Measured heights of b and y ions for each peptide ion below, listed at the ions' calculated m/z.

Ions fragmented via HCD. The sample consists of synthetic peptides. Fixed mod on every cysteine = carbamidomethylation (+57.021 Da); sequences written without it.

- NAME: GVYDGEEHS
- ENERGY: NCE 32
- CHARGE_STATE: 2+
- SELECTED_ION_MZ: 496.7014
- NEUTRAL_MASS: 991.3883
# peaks
157.097|390 b2; 243.109|510 y2; 251.101|230 y4^2+; 372.151|200 y3; 418.656|70 y7^2+; 558.215|820 y5
673.242|970 y6; 836.306|1000 y7
$$$$

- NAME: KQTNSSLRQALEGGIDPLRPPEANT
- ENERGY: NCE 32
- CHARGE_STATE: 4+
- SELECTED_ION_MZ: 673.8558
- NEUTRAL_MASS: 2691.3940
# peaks
120.066|600 y1; 234.108|200 y2; 257.161|143 b2; 358.208|57 b3; 458.254|143 b8^2+; 471.920|29 b13^3+
497.769|114 y9^2+; 522.283|57 b9^2+; 557.802|314 b10^2+; 614.344|428 b11^2+; 628.294|286 y6; 678.865|371 b12^2+
689.043|257 b19^3+; 707.376|171 b13^2+; 721.394|29 b20^3+; 735.887|1000 b14^2+; 784.395|86 y7; 792.429|229 b15^2+
796.759|371 b22^3+; 820.438|343 b23^3+; 849.942|628 b16^2+; 858.453|200 b24^3+; 897.479|29 y8; 915.501|57 b8
994.532|200 y9; 1033.061|29 b19^2+; 1067.566|29 y20^2+; 1109.559|57 y10
$$$$

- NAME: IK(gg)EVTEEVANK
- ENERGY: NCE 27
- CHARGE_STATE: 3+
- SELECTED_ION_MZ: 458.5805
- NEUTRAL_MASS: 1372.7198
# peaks
147.113|170 y1; 216.134|70 y4^2+; 243.140|70 b3^2+; 261.156|360 y2; 292.674|30 b4^2+; 332.193|790 y3
343.198|130 b5^2+; 345.177|30 y6^2+; 356.229|80 b2; 395.701|80 y7^2+; 407.719|30 b6^2+; 431.261|750 y4
472.240|60 b7^2+; 485.272|250 b3; 560.304|1000 y5; 584.340|580 b4; 630.825|70 y10^2+; 685.388|330 b5
689.346|670 y6; 790.394|150 y7; 814.430|320 b6; 943.473|240 b7
$$$$

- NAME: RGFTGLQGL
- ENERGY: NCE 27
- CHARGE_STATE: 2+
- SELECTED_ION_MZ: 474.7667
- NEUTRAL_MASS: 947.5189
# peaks
132.102|310 y1; 189.123|660 y2; 316.679|130 b6^2+; 317.182|130 y3; 361.198|20 b3; 380.709|60 b7^2+
409.219|160 b8^2+; 462.246|60 b4; 519.267|530 b5; 632.352|920 b6; 760.410|1000 b7; 817.432|380 b8
$$$$

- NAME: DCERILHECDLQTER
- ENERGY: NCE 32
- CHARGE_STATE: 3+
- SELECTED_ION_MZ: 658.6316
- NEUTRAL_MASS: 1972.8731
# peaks
175.119|333 y1; 276.065|76 b2; 281.108|15 b4^2+; 304.162|61 y2; 337.650|61 b5^2+; 394.192|30 b6^2+
405.107|61 b3; 405.209|242 y3; 462.721|455 b7^2+; 527.243|333 b8^2+; 533.268|348 y4; 561.209|167 b4
594.259|394 y9^2+; 607.258|182 b9^2+; 646.352|500 y5; 650.801|106 y10^2+; 664.772|500 b10^2+; 674.293|288 b5
721.314|106 b11^2+; 761.379|439 y6; 785.343|121 b12^2+; 787.377|1000 b6; 849.915|106 y13^2+; 900.388|30 b14^2+
921.409|773 y7; 924.436|364 b7; 1050.452|682 y8; 1053.478|61 b8; 1187.511|151 y9; 1328.536|45 b10
1441.620|15 b11
$$$$

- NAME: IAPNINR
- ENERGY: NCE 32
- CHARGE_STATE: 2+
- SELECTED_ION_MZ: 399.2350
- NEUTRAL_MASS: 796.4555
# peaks
175.119|390 y1; 185.128|150 b2; 289.162|130 y2; 307.174|570 y5^2+; 402.246|290 y3; 516.289|860 y4
613.342|1000 y5; 684.379|110 y6
$$$$

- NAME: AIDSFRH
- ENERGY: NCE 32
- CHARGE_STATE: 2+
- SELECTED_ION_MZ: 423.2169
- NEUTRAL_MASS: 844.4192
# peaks
156.077|140 y1; 185.128|120 b2; 273.643|30 y4^2+; 300.155|30 b3; 312.178|30 y2; 331.156|40 y5^2+
387.698|30 y6^2+; 459.246|60 y3; 546.278|350 y4; 661.305|1000 y5; 690.357|20 b6; 774.389|50 y6
$$$$

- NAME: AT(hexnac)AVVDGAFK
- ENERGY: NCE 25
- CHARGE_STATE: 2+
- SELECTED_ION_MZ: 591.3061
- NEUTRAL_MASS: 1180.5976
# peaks
294.181|70 y2; 365.218|40 y3; 403.724|30 y8^2+; 422.240|1000 y4; 537.267|400 y5; 636.335|770 y6
735.404|440 y7; 806.441|860 y8
$$$$